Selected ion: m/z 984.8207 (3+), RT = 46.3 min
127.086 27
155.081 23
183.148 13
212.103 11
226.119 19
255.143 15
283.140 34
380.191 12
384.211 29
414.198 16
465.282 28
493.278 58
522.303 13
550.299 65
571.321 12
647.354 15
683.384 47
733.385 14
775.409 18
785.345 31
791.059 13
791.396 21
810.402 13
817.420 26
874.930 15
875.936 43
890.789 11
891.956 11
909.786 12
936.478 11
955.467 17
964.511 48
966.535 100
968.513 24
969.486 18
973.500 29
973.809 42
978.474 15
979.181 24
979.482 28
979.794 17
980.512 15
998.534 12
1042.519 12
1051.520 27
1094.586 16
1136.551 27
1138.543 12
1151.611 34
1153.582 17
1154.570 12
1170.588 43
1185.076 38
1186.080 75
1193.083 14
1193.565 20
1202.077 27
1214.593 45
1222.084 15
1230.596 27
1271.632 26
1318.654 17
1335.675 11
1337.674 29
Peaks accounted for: -
Peptide candidates: no peptide assigned
Neutral mass: 2951.440 Da

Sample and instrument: The specimen is from Rattus norvegicus. Sample details: material: decellularized polycaprolactone fiber reinforced biotube. The protein sample was treated with trypsin for digestion. Peptides were fragmented with HCD and the spectra were recorded on Orbitrap Fusion.